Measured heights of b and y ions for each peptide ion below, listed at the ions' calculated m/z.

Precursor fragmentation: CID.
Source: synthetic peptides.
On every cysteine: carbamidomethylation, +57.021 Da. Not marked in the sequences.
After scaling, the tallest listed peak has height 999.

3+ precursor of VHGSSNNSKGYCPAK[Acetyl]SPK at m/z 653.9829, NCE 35
237.135 100 b2+
294.156 10 b3+
331.198 20 y3+
381.188 10 b4+
415.215 10 y7++
525.258 20 y9++
589.305 10 y10++
632.821 30 y11++
646.278 70 b12++
669.393 70 y6+
696.306 10 b7+
783.338 20 b8+
790.380 30 y14++
829.424 40 y7+
833.896 60 y15++
858.892 20 b16++
862.407 999 y16++
911.433 20 b9+
992.487 10 y8+
1049.508 50 y9+

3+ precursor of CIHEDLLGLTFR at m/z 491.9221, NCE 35
175.119 10 y1+
212.121 10 y3++
268.663 60 y4++
297.174 80 y5++
322.187 120 y2+
328.129 20 b5++
353.716 160 y6++
384.671 130 b6++
411.181 20 b3+
423.235 500 y3+
441.213 500 b7++
467.771 20 y8++
469.724 240 b8++
526.266 330 b9++
532.293 10 y9++
536.319 150 y4+
576.790 110 b10++
593.341 999 y5+
600.822 10 y10++
650.324 10 b11++
655.250 30 b5+
706.425 50 y6+
768.334 420 b6+
881.419 170 b7+
938.440 130 b8+

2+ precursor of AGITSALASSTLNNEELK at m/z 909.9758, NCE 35
343.198 20 b4+
389.239 30 y3+
430.230 20 b5+
501.267 70 b6+
518.282 40 y4+
614.351 150 b7+
632.325 100 y5+
659.846 20 y12++
685.388 240 b8+
695.365 10 y13++
738.881 20 y14++
746.368 290 y6+
772.420 350 b9+
789.404 50 y15++
845.947 10 y16++
859.452 280 y7+
874.457 10 y17++
960.500 340 y8+
1047.532 979 y9+
1073.584 50 b12+
1134.564 999 y10+
1187.627 100 b13+
1205.601 639 y11+
1301.670 70 b14+
1318.685 250 y12+
1389.722 70 y13+
1430.712 70 b15+
1476.754 60 y14+
1559.755 70 b16+
1672.839 100 b17+

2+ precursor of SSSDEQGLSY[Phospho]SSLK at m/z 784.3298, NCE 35
260.197 10 y2+
347.229 50 y3+
377.130 60 b4+
434.261 190 y4+
506.173 80 b5+
531.747 20 y9++
596.268 40 y10++
634.231 170 b6+
653.782 50 y11++
677.291 300 y5+
691.253 60 b7+
697.298 270 y12++
740.814 40 y13++
764.323 989 y6+
804.337 150 b8+
877.407 190 y7+
891.369 70 b9+
934.428 999 y8+
1062.487 60 y9+
1134.399 70 b10+
1191.529 90 y10+
1221.431 20 b11+
1306.556 70 y11+
1308.463 20 b12+
1393.588 30 y12+
1421.547 60 b13+

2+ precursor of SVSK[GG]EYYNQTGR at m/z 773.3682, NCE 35
232.140 40 y2+
333.188 120 y3+
461.247 110 y4+
516.278 40 b4+
575.290 360 y5+
636.802 220 y9++
645.320 120 b5+
680.318 999 y10++
729.852 20 y11++
738.353 420 y6+
808.384 120 b6+
901.416 480 y7+
971.447 140 b7+
1030.459 450 y8+
1085.490 50 b8+
1213.548 60 b9+
1272.597 20 y9+
1314.596 60 b10+
1359.629 50 y10+
1371.618 20 b11+

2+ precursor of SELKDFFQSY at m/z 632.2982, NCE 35
182.081 80 y1+
217.082 130 b2+
269.113 559 y2+
330.166 100 b3+
397.172 160 y3+
434.216 20 b7++
458.261 80 b4+
498.245 190 b8++
524.261 120 y8++
541.761 390 b9++
544.240 220 y4+
573.288 80 b5+
588.782 50 y9++
691.309 50 y5+
720.356 320 b6+
806.336 100 y6+
867.425 430 b7+
934.430 140 y7+
995.483 999 b8+
1047.515 280 y8+
1082.515 280 b9+